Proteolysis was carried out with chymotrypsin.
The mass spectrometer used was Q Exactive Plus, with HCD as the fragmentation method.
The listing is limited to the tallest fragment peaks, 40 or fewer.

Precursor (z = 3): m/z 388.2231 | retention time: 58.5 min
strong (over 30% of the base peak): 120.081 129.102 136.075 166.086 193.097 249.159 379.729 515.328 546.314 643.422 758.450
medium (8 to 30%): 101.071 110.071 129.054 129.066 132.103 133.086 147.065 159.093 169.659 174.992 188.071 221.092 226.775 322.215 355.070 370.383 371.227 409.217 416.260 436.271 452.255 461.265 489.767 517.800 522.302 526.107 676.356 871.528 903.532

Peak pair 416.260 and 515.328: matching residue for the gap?
gap=99.068; residue=valine (V); residue mass=99.068

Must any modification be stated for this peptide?
No, none.

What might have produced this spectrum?
AGYIDKVRQL (0.99)

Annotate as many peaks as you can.
132.10: y1+
416.26: y3+
515.33: y4+
643.42: y5+
322.22: y5++
758.45: y6+
379.73: y6++
871.53: y7+
436.27: y7++
517.80: y8++
546.31: y9++
129.07: b2+
452.26: b8++
101.07: a2+
193.10: int. GY-CO
221.09: int. GY
136.08: immonium Y

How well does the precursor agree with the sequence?
The expected m/z is 388.2241, making the error -2.7 ppm.

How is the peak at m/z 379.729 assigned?
For m/z 379.729, the assignment is y6++: the last 6 residues (DKVRQL), charge 2+.